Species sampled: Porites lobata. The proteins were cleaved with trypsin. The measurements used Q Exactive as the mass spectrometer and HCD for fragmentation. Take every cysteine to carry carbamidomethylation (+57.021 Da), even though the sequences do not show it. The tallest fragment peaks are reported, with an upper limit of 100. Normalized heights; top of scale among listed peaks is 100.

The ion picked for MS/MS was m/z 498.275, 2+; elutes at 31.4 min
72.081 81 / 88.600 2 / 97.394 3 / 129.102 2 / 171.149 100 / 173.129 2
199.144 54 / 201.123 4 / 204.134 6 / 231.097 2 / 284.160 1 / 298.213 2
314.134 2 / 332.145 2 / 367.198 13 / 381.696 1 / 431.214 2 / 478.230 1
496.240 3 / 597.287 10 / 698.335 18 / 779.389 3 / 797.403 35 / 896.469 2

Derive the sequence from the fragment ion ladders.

Precursor m/z 498.275 at 2+ works out to 994.535 Da neutral mass.

y series read C-terminus first; origin at water plus a proton (19.018):
y2 204.134: +185.116 = a gap that could be G + K
y3 367.198: +163.064 = Y
y4 496.240: +129.042 = E
y5 597.287: +101.047 = T
y6 698.335: +101.048 = T
y7 797.403: +99.068 = V
y8 896.469: +99.066 = V
Gap between the last y ion and the whole peptide (MH+): 99.07 = V

Take a proton (1.007) as the start and read the b series from the N-terminus:
b2 199.144: +198.137 = a mass that would fit V + V
b3 298.213: +99.069 = V

These steps get as far as VVVTTEY<gap 185.116>, leaving the gaps open.

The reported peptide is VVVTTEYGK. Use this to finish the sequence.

Gap 185.116 -> GK (185.116)
The peptide's calculated mass is 994.534 Da.

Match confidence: high
Assignments:
204.134	y2
367.198	y3
496.240	y4
597.287	y5
698.335	y6
797.403	y7
896.469	y8
199.144	b2
298.213	b3
129.102	y1-H2O
478.230	y4-H2O
779.389	y7-H2O
171.149	a2
173.129	int VT-CO
201.123	int VT
231.097	int TE
314.134	int TTE-H2O
332.145	int TTE
431.214	int VTTE
72.081	imm(V)